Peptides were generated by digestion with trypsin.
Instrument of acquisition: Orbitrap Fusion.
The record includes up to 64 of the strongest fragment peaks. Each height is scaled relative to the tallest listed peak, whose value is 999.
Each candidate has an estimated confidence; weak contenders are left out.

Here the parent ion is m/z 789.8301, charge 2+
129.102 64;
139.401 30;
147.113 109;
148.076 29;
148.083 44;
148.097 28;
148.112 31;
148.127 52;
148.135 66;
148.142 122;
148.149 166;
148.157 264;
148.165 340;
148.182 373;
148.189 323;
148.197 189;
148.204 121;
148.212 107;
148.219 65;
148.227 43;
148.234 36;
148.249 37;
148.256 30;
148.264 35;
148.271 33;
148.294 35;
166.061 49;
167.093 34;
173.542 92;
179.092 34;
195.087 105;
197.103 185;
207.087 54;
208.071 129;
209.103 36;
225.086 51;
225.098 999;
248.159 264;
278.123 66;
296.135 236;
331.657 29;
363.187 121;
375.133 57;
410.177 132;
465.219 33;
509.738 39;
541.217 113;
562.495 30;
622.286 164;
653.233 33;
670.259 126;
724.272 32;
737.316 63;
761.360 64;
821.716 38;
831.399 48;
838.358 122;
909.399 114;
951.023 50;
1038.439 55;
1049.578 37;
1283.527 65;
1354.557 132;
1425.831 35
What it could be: {"SHANMEATDC(+57.02)VDTK": 0.99}
Precursor mass error: +0.4 ppm; Share of listed intensity explained: 49%; Measured neutral mass: 1577.646 Da
Peak annotations: 147.113: y(1) | 248.159: y(2) | 363.187: y(3) | 622.286: y(5) | 737.316: y(6) | 838.358: y(7) | 909.399: y(8) | 1038.439: y(9) | 1283.527: y(11) | 1354.557: y(12) | 225.098: b(2) | 296.135: b(3) | 410.177: b(4) | 541.217: b(5) | 670.259: b(6) | 129.102: y(1)-H2O | 207.087: b(2)-H2O | 278.123: b(3)-H2O | 653.233: b(6)-NH3 | 724.272: b(7)-NH3 | 197.103: a(2) | 209.103: internal-HA | 375.133: internal-NME